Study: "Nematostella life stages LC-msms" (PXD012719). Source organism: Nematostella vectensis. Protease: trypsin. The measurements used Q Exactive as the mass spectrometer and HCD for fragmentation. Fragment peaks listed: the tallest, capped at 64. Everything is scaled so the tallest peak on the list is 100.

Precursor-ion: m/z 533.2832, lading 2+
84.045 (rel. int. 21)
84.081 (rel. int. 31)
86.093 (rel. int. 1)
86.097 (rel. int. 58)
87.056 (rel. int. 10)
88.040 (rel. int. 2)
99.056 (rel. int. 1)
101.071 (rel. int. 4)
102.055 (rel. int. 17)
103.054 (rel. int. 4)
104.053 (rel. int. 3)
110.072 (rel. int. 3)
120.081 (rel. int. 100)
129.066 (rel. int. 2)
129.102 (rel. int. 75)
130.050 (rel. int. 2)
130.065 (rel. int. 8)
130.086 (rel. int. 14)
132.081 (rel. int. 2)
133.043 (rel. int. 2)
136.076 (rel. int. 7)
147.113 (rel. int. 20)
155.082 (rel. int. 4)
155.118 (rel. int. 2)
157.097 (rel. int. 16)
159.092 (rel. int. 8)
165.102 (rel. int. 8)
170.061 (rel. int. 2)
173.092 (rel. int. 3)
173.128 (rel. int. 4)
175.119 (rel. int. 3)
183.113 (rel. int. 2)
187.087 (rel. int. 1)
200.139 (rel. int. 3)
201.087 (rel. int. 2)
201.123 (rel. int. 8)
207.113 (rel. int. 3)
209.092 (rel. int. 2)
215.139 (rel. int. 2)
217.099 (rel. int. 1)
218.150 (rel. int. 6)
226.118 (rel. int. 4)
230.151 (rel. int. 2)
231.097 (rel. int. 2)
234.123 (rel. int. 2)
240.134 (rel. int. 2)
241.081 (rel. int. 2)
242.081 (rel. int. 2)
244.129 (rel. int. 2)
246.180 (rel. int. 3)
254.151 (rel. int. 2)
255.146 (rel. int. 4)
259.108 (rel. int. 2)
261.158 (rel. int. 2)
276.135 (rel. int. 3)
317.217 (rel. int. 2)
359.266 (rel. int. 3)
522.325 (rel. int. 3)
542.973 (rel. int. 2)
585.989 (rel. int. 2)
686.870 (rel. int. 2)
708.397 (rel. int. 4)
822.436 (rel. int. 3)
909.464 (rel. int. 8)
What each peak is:
147.113 y1+
246.180 y2+
359.266 y3+
522.325 y4+
708.397 y6+
822.436 y7+
909.464 y8+
157.097 b1+
244.129 b2+
130.086 y1-NH3+
226.118 b2-H2O+
129.102 a1+
84.045 immonium E-H2O
84.081 immonium K-NH3
86.097 immonium L/I
87.056 immonium N
102.055 immonium E
136.076 immonium Y
Best candidate: (carb)-LSNGEYLVK (very likely)
PTMs: carbamylation on the N-terminus | Calculated mass: 1064.5502 Da | Explained intensity: 57% | Bond coverage: 7 of 8 | Order taken from the database: G4-E5